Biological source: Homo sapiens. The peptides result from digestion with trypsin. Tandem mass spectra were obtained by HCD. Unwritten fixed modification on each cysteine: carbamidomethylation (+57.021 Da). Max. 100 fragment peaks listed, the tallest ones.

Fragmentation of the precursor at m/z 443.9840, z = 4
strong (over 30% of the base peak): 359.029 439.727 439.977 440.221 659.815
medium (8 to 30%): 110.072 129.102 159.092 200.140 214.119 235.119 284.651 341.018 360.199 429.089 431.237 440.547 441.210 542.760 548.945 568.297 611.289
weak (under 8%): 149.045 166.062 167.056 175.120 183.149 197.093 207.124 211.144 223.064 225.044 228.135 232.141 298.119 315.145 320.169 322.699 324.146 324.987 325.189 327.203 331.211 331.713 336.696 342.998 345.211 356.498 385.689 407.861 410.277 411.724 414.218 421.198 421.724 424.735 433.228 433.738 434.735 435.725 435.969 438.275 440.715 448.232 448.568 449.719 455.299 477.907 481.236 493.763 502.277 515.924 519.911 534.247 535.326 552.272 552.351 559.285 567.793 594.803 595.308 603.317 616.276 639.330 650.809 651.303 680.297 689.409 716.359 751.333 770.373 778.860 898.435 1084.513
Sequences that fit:
1. KVNIPHWQMAHAQGR | near certain, 99%
Calculated monoisotopic mass: 1771.9053 Da
Error: +0.9 ppm
Protein match: Apoptosis-inducing factor 3 (AIFM3, Q96NN9)
Position in protein: 480-494
Taxon: Homo sapiens
Neutral mass: 1771.907 Da
Order not fixed by the main ion series: none
What each peak is:
y11++	659.815
p-NH3++++	439.727
p-NH3++++ isotope	439.977
y4	431.237
Imm-H	110.072
y9++	542.760
int VN	214.119
y5	568.297
int NI-CO	200.140
y10++	611.289
int PH	235.119
y3	360.199
y14+++	548.945
y8-NH3++	441.210
Imm-W	159.092
y5++	284.651
y9	1084.513
y7	770.373
y6	639.330
y9-NH3++	534.247
y8	898.435
y10+++	407.861
y13+++	515.924
b4	455.299
b8++	502.277
b8-NH3++	493.763
y2	232.141
b6	689.409
b4-NH3	438.275
b10++	603.317
y8++	449.719
b3-NH3	325.189
b5	552.351
int NI	228.135
int PH-CO	207.124
y12++	716.359
b9++	567.793
b9-NH3++	559.285
int WQ	315.145
b6++	345.211
y7++	385.689
b6-NH3++	336.696
b5-NH3	535.326
int PHWQMA	751.333
y6++	320.169
y11-NH3++	651.303
b11+++ isotope	448.568
y12+++	477.907
b2-NH3	211.144
int VNI	327.203
int HW	324.146
int PHWQM	680.297
b10-NH3++	594.803
int PHW	421.198
b11+++	448.232
y1	175.120